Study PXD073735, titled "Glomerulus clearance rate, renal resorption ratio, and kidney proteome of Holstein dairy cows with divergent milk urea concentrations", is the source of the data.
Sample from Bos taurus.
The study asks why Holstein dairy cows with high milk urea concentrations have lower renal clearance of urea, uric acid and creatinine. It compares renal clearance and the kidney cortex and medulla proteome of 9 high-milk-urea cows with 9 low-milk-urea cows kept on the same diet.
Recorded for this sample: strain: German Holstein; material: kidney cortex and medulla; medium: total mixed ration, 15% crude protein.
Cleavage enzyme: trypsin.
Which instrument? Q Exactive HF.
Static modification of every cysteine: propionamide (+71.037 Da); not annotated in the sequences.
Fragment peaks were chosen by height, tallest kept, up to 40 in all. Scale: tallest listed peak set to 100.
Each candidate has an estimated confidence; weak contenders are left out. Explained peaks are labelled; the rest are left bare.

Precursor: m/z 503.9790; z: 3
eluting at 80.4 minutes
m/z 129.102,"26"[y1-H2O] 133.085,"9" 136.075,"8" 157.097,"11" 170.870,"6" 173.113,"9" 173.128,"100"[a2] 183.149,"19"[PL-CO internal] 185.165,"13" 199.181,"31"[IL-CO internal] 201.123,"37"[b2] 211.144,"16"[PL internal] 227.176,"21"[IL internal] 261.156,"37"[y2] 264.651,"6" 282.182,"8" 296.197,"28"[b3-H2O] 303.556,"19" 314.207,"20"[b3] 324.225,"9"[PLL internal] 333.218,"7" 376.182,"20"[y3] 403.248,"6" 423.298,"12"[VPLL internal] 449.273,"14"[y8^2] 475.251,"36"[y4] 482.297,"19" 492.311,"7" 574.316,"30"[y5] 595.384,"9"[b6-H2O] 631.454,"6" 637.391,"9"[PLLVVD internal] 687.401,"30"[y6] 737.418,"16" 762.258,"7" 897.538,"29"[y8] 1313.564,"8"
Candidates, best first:
#1 SILLSVPLLVVDNK	99%
Mods: none
Error: -1.7 ppm
Explained intensity: 76%
Cleavages seen: 8 of 13
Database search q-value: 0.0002
Taxon: Bos taurus
Precursor neutral mass: 1508.915 Da